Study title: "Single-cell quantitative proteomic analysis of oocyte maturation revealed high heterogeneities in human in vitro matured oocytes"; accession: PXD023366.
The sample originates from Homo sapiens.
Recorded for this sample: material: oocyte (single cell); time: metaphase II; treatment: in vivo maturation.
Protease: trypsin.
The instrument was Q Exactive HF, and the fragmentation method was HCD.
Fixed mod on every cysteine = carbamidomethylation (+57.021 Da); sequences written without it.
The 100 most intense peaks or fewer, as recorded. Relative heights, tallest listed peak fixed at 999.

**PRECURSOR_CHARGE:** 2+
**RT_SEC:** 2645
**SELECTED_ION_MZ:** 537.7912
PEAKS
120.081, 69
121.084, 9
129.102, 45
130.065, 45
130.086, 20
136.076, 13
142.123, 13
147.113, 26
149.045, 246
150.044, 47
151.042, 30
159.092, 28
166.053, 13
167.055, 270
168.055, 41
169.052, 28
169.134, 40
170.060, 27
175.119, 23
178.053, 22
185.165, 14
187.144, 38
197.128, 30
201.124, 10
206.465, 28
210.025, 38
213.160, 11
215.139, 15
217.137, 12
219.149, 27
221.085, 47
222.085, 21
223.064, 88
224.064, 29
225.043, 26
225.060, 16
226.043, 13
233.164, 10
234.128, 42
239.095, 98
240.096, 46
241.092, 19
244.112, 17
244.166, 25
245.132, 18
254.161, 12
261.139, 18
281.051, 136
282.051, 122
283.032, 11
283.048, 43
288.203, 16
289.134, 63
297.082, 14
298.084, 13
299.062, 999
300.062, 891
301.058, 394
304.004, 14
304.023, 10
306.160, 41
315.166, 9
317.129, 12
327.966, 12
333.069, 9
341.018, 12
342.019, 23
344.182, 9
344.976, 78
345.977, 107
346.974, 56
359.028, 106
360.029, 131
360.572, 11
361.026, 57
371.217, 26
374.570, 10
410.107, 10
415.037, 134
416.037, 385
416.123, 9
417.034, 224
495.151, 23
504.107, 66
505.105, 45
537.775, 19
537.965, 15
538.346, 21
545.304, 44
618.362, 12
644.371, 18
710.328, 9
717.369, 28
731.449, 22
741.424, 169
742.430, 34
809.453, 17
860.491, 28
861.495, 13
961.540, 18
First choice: WFPVQELR
Match confidence: likely, 70%
Neutral mass: 1073.568 Da
Ions assigned: 741.424 (y6), 120.081 (imm. F), 545.304 (y4), 306.160 (a2), 742.430 (y6 M+1), 159.092 (imm. W), 371.217 (y6 2+), 175.119 (y1), 644.371 (y5), 288.203 (y2), 121.084 (imm. F M+1)